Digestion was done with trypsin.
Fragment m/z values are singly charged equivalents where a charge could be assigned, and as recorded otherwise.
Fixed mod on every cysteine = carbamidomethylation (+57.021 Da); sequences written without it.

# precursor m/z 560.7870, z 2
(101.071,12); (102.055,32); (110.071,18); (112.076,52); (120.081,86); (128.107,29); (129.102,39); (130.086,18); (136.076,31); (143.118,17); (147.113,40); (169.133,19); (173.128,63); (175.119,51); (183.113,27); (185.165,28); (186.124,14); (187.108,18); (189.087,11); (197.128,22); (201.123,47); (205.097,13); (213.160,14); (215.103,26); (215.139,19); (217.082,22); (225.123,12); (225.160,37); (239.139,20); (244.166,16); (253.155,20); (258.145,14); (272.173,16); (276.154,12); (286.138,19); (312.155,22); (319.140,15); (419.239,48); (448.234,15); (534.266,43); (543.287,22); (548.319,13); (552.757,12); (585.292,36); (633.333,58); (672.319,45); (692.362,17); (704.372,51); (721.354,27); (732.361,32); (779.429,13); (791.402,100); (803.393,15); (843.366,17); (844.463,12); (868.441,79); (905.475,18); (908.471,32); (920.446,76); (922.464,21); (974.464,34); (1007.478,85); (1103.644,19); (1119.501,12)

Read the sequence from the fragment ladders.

The precursor ion (m/z 560.7870, charge 2+) has a neutral mass of 1119.559 Da.

y series, reading in from the C-terminus, initial value water plus a proton (19.018):
y1 175.119: +156.101 = R
y2 272.173: +97.054 = P
y3 419.239: +147.066 = F
y4 534.266: +115.027 = D
y5 633.333: +99.067 = V
y6 704.372: +71.039 = A
y7 791.402: +87.030 = S
y8 920.446: +129.044 = E
y9 1007.478: +87.032 = S
Gap from the last y ion to MH+: 113.09 = L/I

Sequence matched: LSESAVDFPR (theoretical mass 1119.556 Da). The mass differences alone cannot distinguish L from I.

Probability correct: 0.99
Peak identities:
mz,ion
102.055,immonium E
120.081,immonium F
173.128,a2
175.119,y1
183.113,b2-H2O
187.108,int VD-CO
189.087,int SE-CO
201.123,b2
215.103,int VD
217.082,int SE
258.145,int SAV
272.173,y2
286.138,int AVD
312.155,b3-H2O
419.239,y3
534.266,y4
633.333,y5
704.372,y6
791.402,y7
920.446,y8
1007.478,y9